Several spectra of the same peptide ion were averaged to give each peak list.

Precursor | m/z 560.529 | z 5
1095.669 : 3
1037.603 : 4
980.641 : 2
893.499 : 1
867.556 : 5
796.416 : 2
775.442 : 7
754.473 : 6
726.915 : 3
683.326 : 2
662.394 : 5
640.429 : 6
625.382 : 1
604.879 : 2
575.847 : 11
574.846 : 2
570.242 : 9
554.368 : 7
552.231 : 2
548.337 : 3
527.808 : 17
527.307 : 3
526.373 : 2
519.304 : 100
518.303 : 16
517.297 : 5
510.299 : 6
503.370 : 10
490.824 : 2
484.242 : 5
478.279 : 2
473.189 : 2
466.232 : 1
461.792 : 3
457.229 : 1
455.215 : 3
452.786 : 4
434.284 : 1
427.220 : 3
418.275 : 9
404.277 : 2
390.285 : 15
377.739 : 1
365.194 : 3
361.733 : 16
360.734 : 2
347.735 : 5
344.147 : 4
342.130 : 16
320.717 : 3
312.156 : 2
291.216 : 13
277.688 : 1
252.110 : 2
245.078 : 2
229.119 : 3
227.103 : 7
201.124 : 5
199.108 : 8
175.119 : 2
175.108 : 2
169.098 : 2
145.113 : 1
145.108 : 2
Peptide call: (itraq4)-K(itraq4)HPALSDIVPEDIDILNHLVK(itraq4)
P(correct): 99%
Mods: an iTRAQ 4-plex tag on the N-terminus, an iTRAQ 4-plex tag on K1 and an iTRAQ 4-plex tag on K21 | Monoisotopic mass: 2797.6067 Da | Explained intensity: 84% | Cleavages seen: 18 of 20
What each peak is: 519.304 [b7++], 342.130 [internal PED], 361.733 [b4++], 390.285 [y2], 291.216 [y1], 575.847 [b8++], 503.370 [y3], 418.275 [b5++], 570.242 [internal PEDID], 199.108 [internal PE-CO], 775.442 [y12++], 227.103 [internal PE], 554.368 [b2], 510.299 [b7-H2O++], 640.429 [y4], 754.473 [y5], 484.242 [internal PALSD], 867.556 [y6], 517.297 [y12+++], 201.124 [internal LS], 662.394 [y10++], 1037.603 [b7], 344.147 [internal DID], 452.786 [b6-H2O++], 229.119 [internal DI], 548.337 [y8++], 365.194 [internal LNH], 726.915 [y11++], 455.215 [internal PEDI], 1095.669 [y8], 461.792 [b6++], 320.717 [y4++], 490.824 [y7++], 169.098 [internal PA], 683.326 [internal PEDIDI], 604.879 [y9++], 145.108 [whole tag], 473.189 [internal EDID], 980.641 [y7], 252.110 [internal NH], 526.373 [a2], 245.078 [internal ED], 478.279 [internal ILNH], 377.739 [y5++], 625.382 [b9++], 457.229 [internal DIDI], 277.688 [b2++], 434.284 [y6++]

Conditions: organism=Plasmodium falciparum. Tandem mass spectra were obtained by HCD.